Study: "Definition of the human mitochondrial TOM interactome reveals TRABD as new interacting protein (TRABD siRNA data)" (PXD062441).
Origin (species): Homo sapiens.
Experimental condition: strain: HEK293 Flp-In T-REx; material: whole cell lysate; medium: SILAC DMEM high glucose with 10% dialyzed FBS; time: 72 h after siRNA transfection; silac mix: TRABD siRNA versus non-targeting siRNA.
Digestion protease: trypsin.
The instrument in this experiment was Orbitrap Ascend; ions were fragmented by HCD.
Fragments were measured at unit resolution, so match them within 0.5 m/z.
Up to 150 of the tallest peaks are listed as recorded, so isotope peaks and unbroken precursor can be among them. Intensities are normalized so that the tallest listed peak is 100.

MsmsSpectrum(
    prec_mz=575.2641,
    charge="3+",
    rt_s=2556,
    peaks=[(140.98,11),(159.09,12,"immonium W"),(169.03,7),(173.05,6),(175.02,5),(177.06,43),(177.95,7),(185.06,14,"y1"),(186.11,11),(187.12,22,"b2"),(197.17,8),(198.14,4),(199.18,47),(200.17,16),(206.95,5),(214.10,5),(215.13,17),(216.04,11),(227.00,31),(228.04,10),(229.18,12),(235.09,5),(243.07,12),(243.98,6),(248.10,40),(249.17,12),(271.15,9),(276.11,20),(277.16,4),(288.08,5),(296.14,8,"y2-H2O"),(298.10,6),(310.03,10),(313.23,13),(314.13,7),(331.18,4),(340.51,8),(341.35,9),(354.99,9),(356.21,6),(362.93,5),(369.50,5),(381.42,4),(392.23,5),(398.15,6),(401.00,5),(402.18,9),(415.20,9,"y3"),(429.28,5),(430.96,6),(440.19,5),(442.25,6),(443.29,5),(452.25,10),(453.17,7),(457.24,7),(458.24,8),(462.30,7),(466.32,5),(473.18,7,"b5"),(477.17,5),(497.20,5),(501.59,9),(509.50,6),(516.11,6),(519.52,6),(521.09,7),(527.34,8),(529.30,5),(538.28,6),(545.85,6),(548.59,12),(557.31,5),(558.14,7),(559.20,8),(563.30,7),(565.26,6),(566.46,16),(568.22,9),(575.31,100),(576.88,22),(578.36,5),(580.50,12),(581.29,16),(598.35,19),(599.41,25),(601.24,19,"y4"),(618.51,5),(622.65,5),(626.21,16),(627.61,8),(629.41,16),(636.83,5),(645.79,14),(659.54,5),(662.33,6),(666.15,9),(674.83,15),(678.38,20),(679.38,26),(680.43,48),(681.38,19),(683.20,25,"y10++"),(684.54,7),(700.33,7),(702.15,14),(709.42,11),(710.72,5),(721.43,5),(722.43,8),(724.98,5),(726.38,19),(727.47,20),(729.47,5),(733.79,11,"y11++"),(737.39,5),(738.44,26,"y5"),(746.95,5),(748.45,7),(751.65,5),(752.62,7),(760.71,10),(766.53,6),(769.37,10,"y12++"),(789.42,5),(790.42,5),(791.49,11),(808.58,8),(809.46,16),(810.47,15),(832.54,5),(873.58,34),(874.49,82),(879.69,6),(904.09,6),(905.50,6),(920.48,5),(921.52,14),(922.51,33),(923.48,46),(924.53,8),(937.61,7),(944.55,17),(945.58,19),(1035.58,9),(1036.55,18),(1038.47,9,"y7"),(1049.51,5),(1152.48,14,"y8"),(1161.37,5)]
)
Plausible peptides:
1. ADATNVNNWHWTER(+10) - 0.99
Molecular formula: C68[13C]6H104N20[15N]4O24
Mass error: -1.9 ppm
Cleavages seen: 10 of 13
From protein: Activator of 90 kDa heat shock protein ATPase homolog 1 (AHSA1, O95433)
Organism: Homo sapiens
Measured neutral mass: 1722.770 Da
Stretches of unproven order: A1-D2, N8-W9, T12-E13